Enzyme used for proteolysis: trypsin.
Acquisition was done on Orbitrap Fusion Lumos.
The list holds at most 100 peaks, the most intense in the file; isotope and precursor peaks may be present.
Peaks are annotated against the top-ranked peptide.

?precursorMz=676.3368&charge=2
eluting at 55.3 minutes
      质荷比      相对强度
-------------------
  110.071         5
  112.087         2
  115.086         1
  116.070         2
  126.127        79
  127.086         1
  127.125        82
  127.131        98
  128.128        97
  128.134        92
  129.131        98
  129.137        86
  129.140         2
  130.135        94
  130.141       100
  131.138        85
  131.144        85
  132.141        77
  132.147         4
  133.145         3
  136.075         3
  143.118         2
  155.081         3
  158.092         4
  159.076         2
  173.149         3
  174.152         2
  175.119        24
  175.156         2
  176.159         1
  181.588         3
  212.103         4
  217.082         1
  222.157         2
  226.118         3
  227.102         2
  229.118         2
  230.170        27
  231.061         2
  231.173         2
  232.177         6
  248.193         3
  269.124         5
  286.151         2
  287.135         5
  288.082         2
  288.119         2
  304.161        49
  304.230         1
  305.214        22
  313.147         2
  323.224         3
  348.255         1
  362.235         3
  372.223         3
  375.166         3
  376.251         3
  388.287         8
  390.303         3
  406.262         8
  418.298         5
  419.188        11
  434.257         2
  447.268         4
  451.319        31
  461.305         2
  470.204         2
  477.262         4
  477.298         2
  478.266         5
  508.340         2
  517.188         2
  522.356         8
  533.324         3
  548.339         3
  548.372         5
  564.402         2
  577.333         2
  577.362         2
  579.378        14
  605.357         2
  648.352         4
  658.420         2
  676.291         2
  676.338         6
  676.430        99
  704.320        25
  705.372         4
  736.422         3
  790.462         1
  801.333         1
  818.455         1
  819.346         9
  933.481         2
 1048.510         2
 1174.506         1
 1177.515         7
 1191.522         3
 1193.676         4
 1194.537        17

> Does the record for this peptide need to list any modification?
Yes - a TMTpro tag on the N-terminus.

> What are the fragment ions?
y1 +R	175.119
y2 +E	304.161
y3 +D	419.188
y6 +GID	704.320
y7 +D	819.346
b1 +(tmtpro)-L	418.298
b2 +D	533.324
b3 +D	648.352
b4 +G	705.372
b5 +I	818.455
b6 +D	933.481
b7 +D	1048.510
y1-NH3	158.092
y2-H2O	286.151
y2-NH3	287.135
y4-NH3	517.188
y7-H2O	801.333
a1	390.303
a5	790.462
parent 2+	676.338
int(DDG)	288.082
immonium R-NH3	112.087
tag ion	305.214
reporter	126.127
reporter	127.125
reporter	127.131
reporter	128.128
reporter	128.134
reporter	129.131
reporter	129.137
reporter	129.140
reporter	130.135
reporter	130.141
reporter	131.138
reporter	131.144
reporter	132.141
reporter	132.147
reporter	133.145

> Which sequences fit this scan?
* (tmtpro)-LDDGIDDER | very strong

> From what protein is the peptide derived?
Polyadenylate-binding protein 1 (Pabpc1, P29341), residues 301 to 309 (not unique: other genes encoding it, 3).

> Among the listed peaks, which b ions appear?
b1, b2, b3, b4, b5, b6 and b7.

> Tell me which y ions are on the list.
y1, y2, y3, y6 and y7.